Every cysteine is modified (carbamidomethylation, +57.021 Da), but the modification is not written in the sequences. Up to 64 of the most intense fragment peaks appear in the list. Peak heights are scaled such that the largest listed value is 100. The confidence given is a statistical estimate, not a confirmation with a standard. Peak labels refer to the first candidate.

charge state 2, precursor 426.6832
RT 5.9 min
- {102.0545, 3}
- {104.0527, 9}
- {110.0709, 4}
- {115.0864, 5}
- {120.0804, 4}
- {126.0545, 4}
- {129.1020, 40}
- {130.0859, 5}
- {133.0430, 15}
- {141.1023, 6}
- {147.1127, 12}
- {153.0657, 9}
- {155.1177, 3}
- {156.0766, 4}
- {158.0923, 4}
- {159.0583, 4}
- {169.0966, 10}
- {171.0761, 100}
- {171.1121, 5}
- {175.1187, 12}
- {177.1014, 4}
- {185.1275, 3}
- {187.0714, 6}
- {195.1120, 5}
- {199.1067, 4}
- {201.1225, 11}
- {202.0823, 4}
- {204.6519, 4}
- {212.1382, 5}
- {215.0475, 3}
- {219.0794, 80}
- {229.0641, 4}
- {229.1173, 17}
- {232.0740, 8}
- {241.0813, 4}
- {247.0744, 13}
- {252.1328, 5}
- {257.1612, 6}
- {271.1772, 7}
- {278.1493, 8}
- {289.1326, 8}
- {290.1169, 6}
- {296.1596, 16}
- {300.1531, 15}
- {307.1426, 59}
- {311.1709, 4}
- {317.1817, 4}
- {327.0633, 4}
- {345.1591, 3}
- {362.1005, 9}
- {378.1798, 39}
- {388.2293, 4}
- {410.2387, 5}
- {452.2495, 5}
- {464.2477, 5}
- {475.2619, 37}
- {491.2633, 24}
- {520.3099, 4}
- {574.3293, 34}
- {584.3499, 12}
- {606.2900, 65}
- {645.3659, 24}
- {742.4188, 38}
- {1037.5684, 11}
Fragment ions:
219.0794: a2
606.2900: y5
307.1426: y2
129.1020: y1-H2O
378.1798: y3
491.2633: y4
300.1531: internal DLA
133.0430: Imm-C(cam)
247.0744: b2
147.1127: y1
104.0527: Imm-M
362.1005: b3
289.1326: y2-H2O
290.1169: y2-NH3
130.0859: y1-NH3
229.0641: b2-H2O
345.1591: internal LAC
Possible sequences:
- DMDLACK: 99%
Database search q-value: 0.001
Measured neutral mass: 851.352 Da

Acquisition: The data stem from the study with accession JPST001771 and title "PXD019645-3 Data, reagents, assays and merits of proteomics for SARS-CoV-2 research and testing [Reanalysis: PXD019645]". Recorded for this sample: material: cells. The sample was digested using trypsin. The spectra were recorded on Orbitrap Fusion Lumos.